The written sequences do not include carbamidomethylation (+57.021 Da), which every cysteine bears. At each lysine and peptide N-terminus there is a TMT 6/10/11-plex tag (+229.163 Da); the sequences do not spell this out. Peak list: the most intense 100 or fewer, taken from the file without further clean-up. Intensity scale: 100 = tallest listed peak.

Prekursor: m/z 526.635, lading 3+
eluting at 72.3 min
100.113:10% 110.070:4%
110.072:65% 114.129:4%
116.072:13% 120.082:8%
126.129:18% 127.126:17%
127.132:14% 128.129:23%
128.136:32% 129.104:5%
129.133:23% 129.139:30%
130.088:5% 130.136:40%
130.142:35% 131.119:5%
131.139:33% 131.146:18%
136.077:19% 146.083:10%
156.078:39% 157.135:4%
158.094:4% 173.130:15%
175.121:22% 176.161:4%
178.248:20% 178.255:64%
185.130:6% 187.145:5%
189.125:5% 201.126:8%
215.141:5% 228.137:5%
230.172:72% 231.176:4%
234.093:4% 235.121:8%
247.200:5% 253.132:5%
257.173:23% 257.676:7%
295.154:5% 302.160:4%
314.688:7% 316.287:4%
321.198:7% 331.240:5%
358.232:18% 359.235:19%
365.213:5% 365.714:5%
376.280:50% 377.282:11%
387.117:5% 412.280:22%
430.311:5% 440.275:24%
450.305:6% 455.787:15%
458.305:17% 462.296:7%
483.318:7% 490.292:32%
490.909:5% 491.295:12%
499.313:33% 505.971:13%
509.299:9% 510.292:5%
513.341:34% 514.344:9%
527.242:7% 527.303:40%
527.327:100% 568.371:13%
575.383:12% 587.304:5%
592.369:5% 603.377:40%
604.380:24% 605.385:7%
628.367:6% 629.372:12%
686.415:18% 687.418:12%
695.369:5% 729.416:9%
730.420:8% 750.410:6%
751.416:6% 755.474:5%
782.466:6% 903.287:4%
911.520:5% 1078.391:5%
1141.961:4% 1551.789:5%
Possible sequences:
- PYIM[+15.9949]VTDHK	99%
Explained intensity: 52% | Cleavages seen: 7 of 8 | Species: Desulfitobacterium hafniense | Neutral mass: 1576.883 Da | Specificity: one end was not made by the enzyme | Order taken from the database: P1-Y2
Matched peaks: imm. H 110.072 | reporter ion 126.129 | reporter ion 127.126 | reporter ion 127.132 | reporter ion 128.129 | reporter ion 128.136 | reporter ion 129.133 | reporter ion 129.139 | reporter ion 130.136 | reporter ion 130.142 | reporter ion 131.139 | reporter ion 131.146 | imm. Y 136.077 | intact tag 230.172 | intact tag isotope 231.176 | y2²⁺ 257.173 | y2²⁺ isotope 257.676 | y3²⁺ 314.688 | y4²⁺ 365.213 | y4²⁺ isotope 365.714 | y1 376.280 | y1 isotope 377.282 | a2 462.296 | b2 490.292 | b2 isotope 491.295 | y2 513.341 | y2 isotope 514.344 | a3 575.383 | b3 603.377 | b3 isotope 604.380 | b3 2nd isotope 605.385 | y3 628.367 | b4-CH4SO 686.415 | b4-CH4SO isotope 687.418 | y4 729.416 | y4 isotope 730.420 | b4 750.410 | b4 isotope 751.416 | y6-CH4SO 911.520

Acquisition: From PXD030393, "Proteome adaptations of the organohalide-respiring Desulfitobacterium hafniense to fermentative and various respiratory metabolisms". The sample is from Desulfitobacterium hafniense DCB-2. Conditions of this sample: strain: DCB-2; material: cells; extract: OFF-Gel peptide fraction; fraction: 10. Proteolysis: trypsin. The peptide ions were fragmented by HCD; the mass spectrometer was Orbitrap Fusion Lumos.